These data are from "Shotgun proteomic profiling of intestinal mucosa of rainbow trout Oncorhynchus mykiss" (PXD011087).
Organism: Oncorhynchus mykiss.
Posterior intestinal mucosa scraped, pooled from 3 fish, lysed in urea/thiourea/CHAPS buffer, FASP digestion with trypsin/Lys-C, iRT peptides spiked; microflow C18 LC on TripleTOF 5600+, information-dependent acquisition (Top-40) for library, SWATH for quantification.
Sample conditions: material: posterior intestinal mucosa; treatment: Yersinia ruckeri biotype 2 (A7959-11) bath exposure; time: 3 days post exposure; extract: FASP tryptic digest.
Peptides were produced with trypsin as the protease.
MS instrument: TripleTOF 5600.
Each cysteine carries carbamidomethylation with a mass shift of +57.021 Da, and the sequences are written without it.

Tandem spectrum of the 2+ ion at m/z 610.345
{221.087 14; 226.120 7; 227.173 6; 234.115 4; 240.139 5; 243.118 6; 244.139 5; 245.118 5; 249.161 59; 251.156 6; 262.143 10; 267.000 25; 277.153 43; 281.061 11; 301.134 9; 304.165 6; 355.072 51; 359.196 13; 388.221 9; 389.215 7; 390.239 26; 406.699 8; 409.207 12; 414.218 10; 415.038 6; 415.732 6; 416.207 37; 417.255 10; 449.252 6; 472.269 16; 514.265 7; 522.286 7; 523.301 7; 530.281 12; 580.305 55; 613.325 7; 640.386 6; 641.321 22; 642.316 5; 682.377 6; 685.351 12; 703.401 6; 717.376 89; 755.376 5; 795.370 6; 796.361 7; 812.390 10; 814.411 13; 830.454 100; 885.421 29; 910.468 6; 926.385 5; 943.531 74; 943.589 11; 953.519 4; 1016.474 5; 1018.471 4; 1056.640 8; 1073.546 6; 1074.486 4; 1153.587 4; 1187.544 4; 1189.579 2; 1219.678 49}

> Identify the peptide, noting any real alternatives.
#1 YIILHYLER: 0.99

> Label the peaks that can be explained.
304.17 y_2; 580.31 y_4; 717.38 y_5; 830.45 y_6; 415.73 y_6^2; 943.53 y_7; 472.27 y_7^2; 1056.64 y_8; 277.15 b_2; 390.24 b_3; 640.39 b_5; 249.16 a_2; 1219.68 p; 414.22 internal-LHY

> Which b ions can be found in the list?
b2, b3 and b5.

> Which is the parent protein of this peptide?
Methyltransferase type 11 domain-containing protein (GSONMT00025868001, A0A060XE14), residues 28 to 36 (shared; other genes: 1).